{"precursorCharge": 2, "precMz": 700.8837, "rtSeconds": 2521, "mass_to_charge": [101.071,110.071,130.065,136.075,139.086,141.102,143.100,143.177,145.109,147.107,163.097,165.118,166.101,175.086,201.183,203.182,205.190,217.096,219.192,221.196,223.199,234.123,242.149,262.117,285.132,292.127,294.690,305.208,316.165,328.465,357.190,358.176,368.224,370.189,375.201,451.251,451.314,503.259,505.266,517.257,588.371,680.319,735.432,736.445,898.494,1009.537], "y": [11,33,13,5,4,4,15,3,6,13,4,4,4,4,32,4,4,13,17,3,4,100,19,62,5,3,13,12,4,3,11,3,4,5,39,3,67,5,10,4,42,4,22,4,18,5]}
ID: NFIQYFHK[iTRAQ8plex]
ID confidence: confident, 99%
Formula: C61[13C]7H97N16[15N]O15; Mass error: -1.9 ppm; Share of listed intensity explained: 71%; Cleavages seen: 6 of 7; Residues whose order the peaks leave open: N1-F2
Ion assignments:
234.123,a2
451.314,y1
262.117,b2
588.371,y2
375.201,b3
110.071,Imm-H
735.432,y3
242.149,internal-IQ
898.494,y4
305.208,tag ion
357.190,b3-H2O
101.071,Imm-Q
505.266,y5-NH3^2
285.132,internal-FH
136.075,Imm-Y
503.259,b4
1009.537,y5-NH3
358.176,b3-NH3
292.127,internal-QY

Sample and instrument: Peptides were generated by digestion with trypsin. Run on Q Exactive.